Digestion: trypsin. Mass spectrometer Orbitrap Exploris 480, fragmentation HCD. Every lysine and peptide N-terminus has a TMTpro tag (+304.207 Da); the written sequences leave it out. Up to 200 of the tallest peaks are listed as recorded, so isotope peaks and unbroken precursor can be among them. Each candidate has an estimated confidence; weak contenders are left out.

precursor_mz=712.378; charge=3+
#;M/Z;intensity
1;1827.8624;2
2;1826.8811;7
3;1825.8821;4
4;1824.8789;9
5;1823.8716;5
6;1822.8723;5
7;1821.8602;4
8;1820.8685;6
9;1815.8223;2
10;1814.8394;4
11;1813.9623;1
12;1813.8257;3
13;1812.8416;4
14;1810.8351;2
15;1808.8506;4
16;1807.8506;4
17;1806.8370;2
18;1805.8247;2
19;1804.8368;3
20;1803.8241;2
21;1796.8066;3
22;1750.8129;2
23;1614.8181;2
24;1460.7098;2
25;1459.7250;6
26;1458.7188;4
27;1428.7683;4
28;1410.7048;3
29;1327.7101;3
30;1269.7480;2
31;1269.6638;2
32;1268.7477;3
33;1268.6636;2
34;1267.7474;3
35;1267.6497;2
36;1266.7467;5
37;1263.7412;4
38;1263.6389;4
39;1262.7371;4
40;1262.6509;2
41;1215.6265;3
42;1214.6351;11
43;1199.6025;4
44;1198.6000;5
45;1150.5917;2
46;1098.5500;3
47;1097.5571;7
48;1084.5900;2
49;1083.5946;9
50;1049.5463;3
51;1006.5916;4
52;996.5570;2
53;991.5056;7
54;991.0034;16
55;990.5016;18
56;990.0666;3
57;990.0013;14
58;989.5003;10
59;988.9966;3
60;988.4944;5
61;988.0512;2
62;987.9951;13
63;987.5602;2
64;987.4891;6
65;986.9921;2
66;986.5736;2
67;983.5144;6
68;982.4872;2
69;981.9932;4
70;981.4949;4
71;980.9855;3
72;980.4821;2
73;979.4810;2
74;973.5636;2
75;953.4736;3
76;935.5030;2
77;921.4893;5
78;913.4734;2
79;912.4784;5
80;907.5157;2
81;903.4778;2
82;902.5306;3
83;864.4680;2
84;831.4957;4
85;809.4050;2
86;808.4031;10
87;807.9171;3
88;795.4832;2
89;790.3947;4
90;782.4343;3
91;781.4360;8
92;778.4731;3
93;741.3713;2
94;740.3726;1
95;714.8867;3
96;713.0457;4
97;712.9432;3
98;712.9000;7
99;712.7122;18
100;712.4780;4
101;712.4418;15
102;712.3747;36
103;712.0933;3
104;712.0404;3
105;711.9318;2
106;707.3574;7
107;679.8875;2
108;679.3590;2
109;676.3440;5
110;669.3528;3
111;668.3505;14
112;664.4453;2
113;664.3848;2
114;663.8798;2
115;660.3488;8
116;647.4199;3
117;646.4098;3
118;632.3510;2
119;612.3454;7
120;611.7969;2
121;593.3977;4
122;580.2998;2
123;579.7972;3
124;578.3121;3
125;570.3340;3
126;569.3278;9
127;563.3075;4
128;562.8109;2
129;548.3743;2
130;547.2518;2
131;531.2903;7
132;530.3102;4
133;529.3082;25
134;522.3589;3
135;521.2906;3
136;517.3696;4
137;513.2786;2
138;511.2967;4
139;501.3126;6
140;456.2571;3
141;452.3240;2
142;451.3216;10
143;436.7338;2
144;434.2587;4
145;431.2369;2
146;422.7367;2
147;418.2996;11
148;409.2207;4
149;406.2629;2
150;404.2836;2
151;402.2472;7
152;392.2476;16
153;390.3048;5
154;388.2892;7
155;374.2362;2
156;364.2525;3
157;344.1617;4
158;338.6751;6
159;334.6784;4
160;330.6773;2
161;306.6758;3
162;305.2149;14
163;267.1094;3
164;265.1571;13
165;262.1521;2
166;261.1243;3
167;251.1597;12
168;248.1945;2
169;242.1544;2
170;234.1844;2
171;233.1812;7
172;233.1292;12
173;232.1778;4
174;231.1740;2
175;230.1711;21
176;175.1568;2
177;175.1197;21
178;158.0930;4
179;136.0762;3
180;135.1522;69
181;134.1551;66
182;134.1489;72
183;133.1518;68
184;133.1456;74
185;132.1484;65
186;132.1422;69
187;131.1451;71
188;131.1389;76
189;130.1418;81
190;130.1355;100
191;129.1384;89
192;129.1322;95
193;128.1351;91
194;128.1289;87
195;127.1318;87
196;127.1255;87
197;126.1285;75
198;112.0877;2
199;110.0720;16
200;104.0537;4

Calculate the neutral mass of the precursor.
2134.112 Da; that is (m/z − 1.00728) times 3.

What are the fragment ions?
175.1197 y1 | 664.4453 y3 | 795.4832 y4 | 996.5570 y6 | 1083.5946 y7 | 1214.6351 y8 | 1327.7101 y9 | 1428.7683 y10 | 714.8867 y10++ | 1614.8181 y12 | 807.9171 y12++ | 392.2476 b1 | 521.2906 b2 | 578.3121 b3 | 707.3574 b4 | 808.4031 b5 | 921.4893 b6 | 158.0930 y1-NH3 | 647.4199 y3-NH3 | 790.3947 b5-H2O | 903.4778 b6-H2O | 364.2525 a1 | 679.3590 a4 | 712.3747 p+++ | 104.0537 imm M | 112.0877 imm R-NH3 | 305.2149 cleaved tag | 126.1285 tag reporter | 127.1255 tag reporter | 127.1318 tag reporter | 128.1289 tag reporter | 128.1351 tag reporter | 129.1322 tag reporter | 129.1384 tag reporter | 130.1355 tag reporter | 130.1418 tag reporter | 131.1389 tag reporter | 131.1451 tag reporter | 132.1422 tag reporter | 132.1484 tag reporter | 133.1456 tag reporter | 133.1518 tag reporter | 134.1489 tag reporter | 134.1551 tag reporter | 135.1522 tag reporter | 712.7122 p+++ isotope | 713.0457 p+++ 2nd isotope | 809.4050 b5 isotope | 1084.5900 y7 isotope

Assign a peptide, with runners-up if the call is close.
- SEGETIMSSNMGKR, 99%

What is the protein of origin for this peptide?
Coatomer subunit delta (Arcn1, Q5XJY5), residues 244 to 257.